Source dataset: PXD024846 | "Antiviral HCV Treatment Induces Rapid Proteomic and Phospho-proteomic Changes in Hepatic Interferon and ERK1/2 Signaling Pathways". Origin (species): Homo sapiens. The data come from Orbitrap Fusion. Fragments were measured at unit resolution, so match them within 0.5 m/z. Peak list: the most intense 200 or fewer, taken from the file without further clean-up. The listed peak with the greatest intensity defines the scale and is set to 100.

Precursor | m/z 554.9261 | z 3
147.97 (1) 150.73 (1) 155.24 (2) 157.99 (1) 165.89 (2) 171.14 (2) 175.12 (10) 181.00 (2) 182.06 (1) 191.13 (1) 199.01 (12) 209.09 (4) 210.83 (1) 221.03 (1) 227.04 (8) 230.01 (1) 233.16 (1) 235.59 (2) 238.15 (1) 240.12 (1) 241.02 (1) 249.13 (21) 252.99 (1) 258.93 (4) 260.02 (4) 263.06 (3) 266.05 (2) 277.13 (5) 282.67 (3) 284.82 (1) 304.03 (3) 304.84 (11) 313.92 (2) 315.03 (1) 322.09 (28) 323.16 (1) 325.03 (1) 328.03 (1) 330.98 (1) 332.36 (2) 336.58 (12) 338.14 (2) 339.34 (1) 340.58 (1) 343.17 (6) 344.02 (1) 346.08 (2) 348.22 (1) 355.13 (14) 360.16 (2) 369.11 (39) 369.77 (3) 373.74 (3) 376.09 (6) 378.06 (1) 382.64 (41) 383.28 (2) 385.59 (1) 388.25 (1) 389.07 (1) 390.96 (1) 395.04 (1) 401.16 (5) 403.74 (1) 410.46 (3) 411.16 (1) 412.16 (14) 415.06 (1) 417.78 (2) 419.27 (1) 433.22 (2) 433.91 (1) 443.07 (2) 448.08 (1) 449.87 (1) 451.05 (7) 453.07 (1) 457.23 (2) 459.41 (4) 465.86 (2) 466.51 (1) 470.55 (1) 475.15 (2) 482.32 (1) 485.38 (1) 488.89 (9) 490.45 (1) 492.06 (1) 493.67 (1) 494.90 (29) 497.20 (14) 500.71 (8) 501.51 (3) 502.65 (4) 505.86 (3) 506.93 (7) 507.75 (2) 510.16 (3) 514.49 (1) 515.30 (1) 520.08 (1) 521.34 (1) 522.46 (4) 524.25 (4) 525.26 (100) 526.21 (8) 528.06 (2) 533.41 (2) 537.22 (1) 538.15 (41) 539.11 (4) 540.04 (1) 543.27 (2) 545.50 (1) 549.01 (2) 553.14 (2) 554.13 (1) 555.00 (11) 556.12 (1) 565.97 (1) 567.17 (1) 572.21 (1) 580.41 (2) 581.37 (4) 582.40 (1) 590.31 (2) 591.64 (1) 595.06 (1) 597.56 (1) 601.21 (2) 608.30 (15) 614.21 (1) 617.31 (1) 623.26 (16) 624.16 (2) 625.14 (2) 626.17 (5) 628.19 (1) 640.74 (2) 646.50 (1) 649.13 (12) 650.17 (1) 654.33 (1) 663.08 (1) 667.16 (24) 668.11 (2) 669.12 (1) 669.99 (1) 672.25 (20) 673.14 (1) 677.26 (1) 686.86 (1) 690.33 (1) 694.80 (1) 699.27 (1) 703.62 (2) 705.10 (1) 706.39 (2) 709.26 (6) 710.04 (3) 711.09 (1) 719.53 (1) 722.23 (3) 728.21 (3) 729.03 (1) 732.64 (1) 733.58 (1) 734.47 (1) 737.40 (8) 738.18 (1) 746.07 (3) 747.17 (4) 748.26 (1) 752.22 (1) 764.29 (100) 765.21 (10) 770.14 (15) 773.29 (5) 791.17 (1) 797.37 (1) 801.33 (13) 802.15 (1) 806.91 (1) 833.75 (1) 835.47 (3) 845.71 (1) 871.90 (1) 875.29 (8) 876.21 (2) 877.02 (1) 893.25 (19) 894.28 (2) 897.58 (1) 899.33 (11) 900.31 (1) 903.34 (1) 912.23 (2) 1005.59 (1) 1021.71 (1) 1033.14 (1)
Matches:
* [TMT6plex]-LS[Phospho]LM[Oxidation]EPESEFR 99%
Modified residues: a TMT 6/10/11-plex tag on the N-terminus, phosphorylation on S2 and oxidation on M4; Calculated mass: 1661.7575 Da; Precursor mass error: -0.6 ppm; Matched intensity: 51%; Bond coverage: 10 of 10; Protein match: Perilipin-1 (PLIN1, O60240); Taxon: Homo sapiens; Order taken from the database: none
Peaks accounted for: y1 175.12, y2 322.09, y3 451.05, y4 538.15, y5 667.16, y6 764.29, y6 2+ 382.64, y7 893.25, b1 343.17, b2 510.16, b3 623.26, b4 770.14, b5 899.33, y3-H2O 433.22, y7-H2O 875.29, b2-H3PO4 412.16, b3-H3PO4 525.26, b4-H3PO4 672.25, b5-H3PO4 801.33, b5-H3PO4 2+ 401.16, b3-H3PO4 13C 526.21, y4 13C 539.11, b3 13C 624.16, y5 13C 668.11, b4-H3PO4 13C 673.14, y6 13C 765.21, b5-H3PO4 13C 802.15, y7-H2O 13C 876.21, y7 13C 894.28, b5 13C 900.31